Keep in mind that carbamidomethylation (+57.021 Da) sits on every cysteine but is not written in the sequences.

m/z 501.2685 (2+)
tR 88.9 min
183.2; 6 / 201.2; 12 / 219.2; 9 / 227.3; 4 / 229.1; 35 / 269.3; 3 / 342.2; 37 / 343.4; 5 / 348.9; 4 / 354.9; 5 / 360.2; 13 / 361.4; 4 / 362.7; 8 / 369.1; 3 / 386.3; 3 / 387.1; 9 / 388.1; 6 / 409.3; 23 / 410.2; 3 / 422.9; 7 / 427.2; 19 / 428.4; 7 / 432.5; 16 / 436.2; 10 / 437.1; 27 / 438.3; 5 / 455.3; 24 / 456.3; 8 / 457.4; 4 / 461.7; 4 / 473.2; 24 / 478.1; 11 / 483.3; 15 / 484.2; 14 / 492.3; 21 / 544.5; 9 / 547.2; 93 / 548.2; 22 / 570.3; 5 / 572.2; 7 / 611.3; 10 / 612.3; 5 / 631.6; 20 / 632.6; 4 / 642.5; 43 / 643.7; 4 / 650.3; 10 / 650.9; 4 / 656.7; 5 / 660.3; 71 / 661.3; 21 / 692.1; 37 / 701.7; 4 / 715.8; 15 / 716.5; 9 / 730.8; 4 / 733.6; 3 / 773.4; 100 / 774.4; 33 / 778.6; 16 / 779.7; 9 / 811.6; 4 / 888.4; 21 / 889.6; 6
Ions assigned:
269.3 → y2 +LH
547.2 → y4 +DY
660.3 → y5 +I
773.4 → y6 +L
387.1 → y6²⁺
888.4 → y7 +D
229.1 → b2 +ID
342.2 → b3 +L
455.3 → b4 +I
570.3 → b5 +D
201.2 → a2
492.3 → precursor-H2O²⁺
456.3 → b4 iso1
548.2 → y4 iso1
661.3 → y5 iso1
774.4 → y6 iso1
889.6 → y7 iso1
Candidates:
- IDLIDYLH (0.99)
Mods: none | Calculated mass: 1000.5229 Da | Error: -0.5 ppm | Matched intensity: 52% | Bonds covered: 6 of 7 | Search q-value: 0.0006 | From protein: Cystathionine beta-synthase (MXAN_2041, Q1DAQ3) | Protein positions: 444-451 | Species: Myxococcus xanthus | Observed mass: 1000.522 Da | Stretches of unproven order: L7-H8

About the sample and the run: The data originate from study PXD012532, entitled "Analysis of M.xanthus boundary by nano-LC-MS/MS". Species: Myxococcus xanthus DK 1622. Colony cells at interaction zone scraped from CTT agar, sonicated in PBS, reduced/alkylated, filter desalted, trypsin in-solution digest, ZipTip C18; nano-LC C18 (Reprosil) 120 min gradient, LTQ Orbitrap Velos Pro, DDA top10 CID. For digestion, trypsin was used. Instrument: LTQ Orbitrap Velos, CID. MS2 resolution: low (0.5 m/z tolerance).